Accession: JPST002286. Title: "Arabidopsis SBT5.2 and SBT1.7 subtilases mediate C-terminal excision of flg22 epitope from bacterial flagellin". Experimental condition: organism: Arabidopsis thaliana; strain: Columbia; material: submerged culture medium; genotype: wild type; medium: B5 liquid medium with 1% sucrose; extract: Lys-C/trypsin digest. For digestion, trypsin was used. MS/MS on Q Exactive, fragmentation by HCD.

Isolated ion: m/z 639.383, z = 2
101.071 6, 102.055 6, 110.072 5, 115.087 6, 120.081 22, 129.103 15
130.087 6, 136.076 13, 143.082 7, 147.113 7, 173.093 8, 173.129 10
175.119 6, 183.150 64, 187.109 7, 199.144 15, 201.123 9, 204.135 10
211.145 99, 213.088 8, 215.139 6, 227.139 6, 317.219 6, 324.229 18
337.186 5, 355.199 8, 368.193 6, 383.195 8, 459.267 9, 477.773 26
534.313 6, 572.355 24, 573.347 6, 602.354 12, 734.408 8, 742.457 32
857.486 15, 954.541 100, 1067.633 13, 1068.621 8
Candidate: LPLPDGILINGR
Match confidence: 85%
Runners-up: LPLPDGLIINGR (confidence 15%)
I/L variants: identical fragment masses.
PTMs: none; Matched intensity: 66%; Bond coverage: 7 of 11; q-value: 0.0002; Precursor neutral mass: 1276.751 Da; Residues whose order the peaks leave open: L1-P2, G6-I7, I9-G11
Marked peaks for the first candidate: 175.119 (y1+) | 183.150 (a2+) | 211.145 (b2+) | 213.088 (internal-PD) | 324.229 (b3+) | 383.195 (internal-LPDG) | 459.267 (y4+) | 477.773 (y9++) | 534.313 (y10++) | 572.355 (y5+) | 742.457 (y7+) | 857.486 (y8+) | 954.541 (y9+) | 1067.633 (y10+)